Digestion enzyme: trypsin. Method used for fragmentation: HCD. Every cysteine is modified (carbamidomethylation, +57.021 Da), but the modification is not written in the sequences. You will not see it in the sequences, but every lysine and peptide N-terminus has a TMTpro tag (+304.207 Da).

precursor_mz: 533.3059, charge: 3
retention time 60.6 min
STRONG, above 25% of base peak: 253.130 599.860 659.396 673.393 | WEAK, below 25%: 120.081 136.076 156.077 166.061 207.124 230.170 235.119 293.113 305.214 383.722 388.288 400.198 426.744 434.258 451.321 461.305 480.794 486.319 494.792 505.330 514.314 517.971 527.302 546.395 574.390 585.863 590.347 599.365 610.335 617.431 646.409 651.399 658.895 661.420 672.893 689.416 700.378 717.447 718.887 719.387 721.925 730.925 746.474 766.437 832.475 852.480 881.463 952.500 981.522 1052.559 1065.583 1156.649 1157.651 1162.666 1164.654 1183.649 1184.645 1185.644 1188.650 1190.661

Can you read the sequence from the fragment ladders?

The precursor m/z of 533.3059 at charge 3+ translates to a neutral mass of 1596.896 Da.

y series (read from the C-terminus; start 19.018, water plus a proton):
y1 156.077: +137.059 = H
y2 253.130: +97.053 = P
y3 400.198: +147.068 = F
y5 610.335: +210.137 = a gap (could be L/I + P, in either order)
y6 766.437: +156.102 = R
y7 881.463: +115.026 = D
y8 952.500: +71.037 = A
y9 1065.583: +113.083 = L/I
y10 1164.654: +99.071 = V
What is left from the last y ion to MH+: 433.25 = E with the terminal +304.21

b series, read from the N-terminus, starting from a proton (1.007):
b1 434.258: +433.251 = E with the terminal +304.21
b3 646.409: +212.151 = a gap (could be L/I + V, in either order)
b4 717.447: +71.038 = A
b5 832.475: +115.028 = D

Partial sequence: EVLADR<gap 210.137>FPH. I and L are not distinguished.

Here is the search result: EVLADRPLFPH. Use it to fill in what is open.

The gap of 210.137 is PL, calculated 210.137.
The whole peptide comes to 1596.895 Da, against 1596.896 measured.

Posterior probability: 0.99
What each peak is:
120.081 → imm F
156.077 → y1+
235.119 → y2-H2O+
253.130 → y2+
305.214 → intact tag
383.722 → y6++
400.198 → y3+
434.258 → b1+
494.792 → b6++
505.330 → a2+
514.314 → int. RPLF
527.302 → p-H2O+++
599.860 → b8++
610.335 → y5+
646.409 → b3+
673.393 → b9++
717.447 → b4+
721.925 → b10++
766.437 → y6+
832.475 → b5+
881.463 → y7+
952.500 → y8+
1065.583 → y9+
1164.654 → y10+